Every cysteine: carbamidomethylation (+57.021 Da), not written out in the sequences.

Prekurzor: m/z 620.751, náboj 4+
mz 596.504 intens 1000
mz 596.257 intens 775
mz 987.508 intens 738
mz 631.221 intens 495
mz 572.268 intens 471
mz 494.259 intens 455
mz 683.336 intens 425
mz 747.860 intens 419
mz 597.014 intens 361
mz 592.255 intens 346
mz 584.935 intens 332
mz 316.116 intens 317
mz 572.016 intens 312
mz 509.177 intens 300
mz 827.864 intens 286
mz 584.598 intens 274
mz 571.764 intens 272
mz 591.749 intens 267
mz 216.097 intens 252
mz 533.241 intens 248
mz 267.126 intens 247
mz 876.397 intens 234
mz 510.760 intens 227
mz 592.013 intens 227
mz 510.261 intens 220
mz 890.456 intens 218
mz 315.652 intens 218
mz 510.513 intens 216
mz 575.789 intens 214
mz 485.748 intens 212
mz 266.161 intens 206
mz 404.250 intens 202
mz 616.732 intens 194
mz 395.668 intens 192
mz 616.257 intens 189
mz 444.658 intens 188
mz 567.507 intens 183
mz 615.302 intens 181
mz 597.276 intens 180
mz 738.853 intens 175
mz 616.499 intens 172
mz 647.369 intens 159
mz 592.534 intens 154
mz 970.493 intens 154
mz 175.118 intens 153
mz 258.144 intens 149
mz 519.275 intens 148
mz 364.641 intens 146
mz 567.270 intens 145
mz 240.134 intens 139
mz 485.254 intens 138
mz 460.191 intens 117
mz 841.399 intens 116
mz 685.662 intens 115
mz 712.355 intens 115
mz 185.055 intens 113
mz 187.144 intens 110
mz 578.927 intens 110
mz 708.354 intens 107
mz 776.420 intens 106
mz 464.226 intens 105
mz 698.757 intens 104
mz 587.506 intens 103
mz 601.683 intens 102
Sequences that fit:
1. HKS[Phospho]ES[Phospho]PCESQYPNEKDKEK: almost certain, 99%
Formula: C96H152N28O43P2S
Bonds covered: 13 of 18
Species: Mus musculus
Neutral mass: 2478.975 Da
Order taken from the database: H1-K2, S3-S5, K17-K19
Peaks accounted for:
mz 596.504 intens 1000 <precursor-H3PO4^4 M+1>
mz 596.257 intens 775 <precursor-H3PO4^4>
mz 987.508 intens 738 <y8>
mz 631.221 intens 495 <b5-H3PO4>
mz 572.268 intens 471 <n/a>
mz 494.259 intens 455 <y8^2>
mz 683.336 intens 425 <y11^2>
mz 747.860 intens 419 <y12^2>
mz 597.014 intens 361 <n/a>
mz 592.255 intens 346 <n/a>
mz 584.935 intens 332 <y14^3 M+1>
mz 316.116 intens 317 <b5-H3PO4^2>
mz 572.016 intens 312 <n/a>
mz 509.177 intens 300 <b8-H3PO4^2>
mz 827.864 intens 286 <y13^2>
mz 584.598 intens 274 <y14^3>
mz 571.764 intens 272 <n/a>
mz 591.749 intens 267 <n/a>
mz 216.097 intens 252 <int. SQ>
mz 533.241 intens 248 <n/a>
mz 267.126 intens 247 <n/a>
mz 876.397 intens 234 <y14^2>
mz 510.760 intens 227 <n/a>
mz 592.013 intens 227 <n/a>
mz 510.261 intens 220 <n/a>
mz 890.456 intens 218 <y7>
mz 315.652 intens 218 <n/a>
mz 510.513 intens 216 <n/a>
mz 575.789 intens 214 <y9^2>
mz 485.748 intens 212 <y8-NH3^2>
mz 266.161 intens 206 <b2>
mz 404.250 intens 202 <y3>
mz 616.732 intens 194 <b10-H3PO4^2>
mz 395.668 intens 192 <n/a>
mz 616.257 intens 189 <precursor-H2O^4>
mz 444.658 intens 188 <b7-H3PO4^2>
mz 567.507 intens 183 <n/a>
mz 615.302 intens 181 <n/a>
mz 597.276 intens 180 <n/a>
mz 738.853 intens 175 <y12-H2O^2>
mz 616.499 intens 172 <precursor-NH3^4>
mz 647.369 intens 159 <y5>
mz 592.534 intens 154 <n/a>
mz 970.493 intens 154 <y8-NH3>
mz 175.118 intens 153 <n/a>
mz 258.144 intens 149 <y2-H2O>
mz 519.275 intens 148 <y4>
mz 364.641 intens 146 <b6-H3PO4^2>
mz 567.270 intens 145 <y9-NH3^2>
mz 240.134 intens 139 <n/a>
mz 485.254 intens 138 <y8-H2O^2>
mz 460.191 intens 117 <n/a>
mz 841.399 intens 116 <n/a>
mz 685.662 intens 115 <n/a>
mz 712.355 intens 115 <int. PNEKDK>
mz 185.055 intens 113 <n/a>
mz 187.144 intens 110 <n/a>
mz 578.927 intens 110 <n/a>
mz 708.354 intens 107 <n/a>
mz 776.420 intens 106 <y6>
mz 464.226 intens 105 <b4-H3PO4>
mz 698.757 intens 104 <n/a>
mz 587.506 intens 103 <n/a>
mz 601.683 intens 102 <b9^2>

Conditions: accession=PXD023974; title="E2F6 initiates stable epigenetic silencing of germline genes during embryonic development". Sample species: Mus musculus. Sample conditions: strain: E14TG2a embryonic stem cells; material: nuclear extract; genotype: 3xHA-E2F6 expressing; treatment: anti-HA immunoprecipitation. Acquisition instrument: Q Exactive Plus.